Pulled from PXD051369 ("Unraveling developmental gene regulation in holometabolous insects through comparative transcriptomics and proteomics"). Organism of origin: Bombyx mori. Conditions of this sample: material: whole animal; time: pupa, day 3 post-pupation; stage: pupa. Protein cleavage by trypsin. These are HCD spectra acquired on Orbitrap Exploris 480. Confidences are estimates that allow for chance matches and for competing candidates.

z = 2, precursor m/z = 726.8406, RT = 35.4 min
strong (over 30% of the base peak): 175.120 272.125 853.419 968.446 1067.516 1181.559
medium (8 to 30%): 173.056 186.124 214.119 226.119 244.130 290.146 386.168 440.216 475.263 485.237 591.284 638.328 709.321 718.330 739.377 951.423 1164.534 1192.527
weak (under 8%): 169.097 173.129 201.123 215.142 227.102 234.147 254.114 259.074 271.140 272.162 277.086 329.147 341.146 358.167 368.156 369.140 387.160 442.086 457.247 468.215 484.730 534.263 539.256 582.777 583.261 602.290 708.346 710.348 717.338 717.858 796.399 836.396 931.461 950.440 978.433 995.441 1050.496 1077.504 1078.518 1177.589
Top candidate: DGVNVDNTYK(cam)DR - high, 90%
Modifications: carbamidomethylation on K10
Precursor mass error: +1.8 ppm
Share of listed intensity explained: 77%
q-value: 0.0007
Identified fragments: b2 at 173.056, y1 at 175.120, internal VN-CO at 186.124, internal VN at 214.119, a3 at 244.130, b3-H2O at 254.114, internal GVN at 271.140, b3 at 272.125, y2 at 290.146, internal NVD at 329.147, b4-H2O at 368.156, b4-NH3 at 369.140, b4 at 386.168, b5-NH3 at 468.215, y3 at 475.263, y7^2+ at 484.730, b5 at 485.237, y8^2+ at 534.263, y9^2+ at 591.284, y4 at 638.328, prec-NH3^2+ at 718.330, y5 at 739.377, y6-NH3 at 836.396, y6 at 853.419, y7-H2O at 950.440, y7-NH3 at 951.423, y7 at 968.446, y8-NH3 at 1050.496, y8 at 1067.516, y9-NH3 at 1164.534, y9 at 1181.559